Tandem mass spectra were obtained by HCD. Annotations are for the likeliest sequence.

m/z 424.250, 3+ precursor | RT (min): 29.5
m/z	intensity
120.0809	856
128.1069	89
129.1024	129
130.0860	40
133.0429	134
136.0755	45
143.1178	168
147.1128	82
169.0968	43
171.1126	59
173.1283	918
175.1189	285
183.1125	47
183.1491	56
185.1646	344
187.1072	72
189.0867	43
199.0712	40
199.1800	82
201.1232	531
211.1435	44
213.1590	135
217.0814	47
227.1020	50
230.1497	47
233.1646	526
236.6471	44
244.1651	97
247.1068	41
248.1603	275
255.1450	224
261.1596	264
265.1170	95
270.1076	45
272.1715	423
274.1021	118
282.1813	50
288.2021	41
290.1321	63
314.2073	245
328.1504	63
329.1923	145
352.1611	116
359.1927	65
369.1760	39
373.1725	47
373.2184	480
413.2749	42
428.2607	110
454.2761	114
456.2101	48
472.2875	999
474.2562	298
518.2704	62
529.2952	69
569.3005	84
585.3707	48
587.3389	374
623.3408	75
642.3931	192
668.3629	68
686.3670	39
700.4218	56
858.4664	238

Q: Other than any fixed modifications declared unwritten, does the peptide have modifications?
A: Negative.

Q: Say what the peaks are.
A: {"175.1189": "y1 +R", "272.1715": "y2 +P", "373.2184": "y3 +T", "472.2875": "y4 +V", "236.6471": "y4++", "585.3707": "y5 +I", "642.3931": "y6 +G", "858.4664": "y8 +SE", "201.1232": "b2 +TV", "314.2073": "b3 +L", "413.2749": "b4 +V", "686.3670": "b7 +SEG", "255.1450": "y2-NH3", "454.2761": "y4-H2O", "183.1125": "b2-H2O", "668.3629": "b7-H2O", "173.1283": "a2", "143.1178": "internal GI-CO", "169.0968": "internal VS-H2O", "171.1126": "internal GI", "185.1646": "internal VL-CO", "187.1072": "internal VS", "189.0867": "internal SE-CO", "199.0712": "internal SE-H2O", "213.1590": "internal VL", "217.0814": "internal SE", "274.1021": "internal SEG", "373.1725": "internal VSEG"}

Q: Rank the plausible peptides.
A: TVLVSEGIVTPR
Probability correct: 99%
Lower-ranked matches: n/a

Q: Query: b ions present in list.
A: b2, b3, b4 and b7.

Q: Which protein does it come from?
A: Low-density lipoprotein receptor-related protein 2 (LRP2, P98164), residues 2226 to 2237.

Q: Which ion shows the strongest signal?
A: The m/z 472.2875 peak is y4, meaning the last 4 residues (VTPR), charge 1+.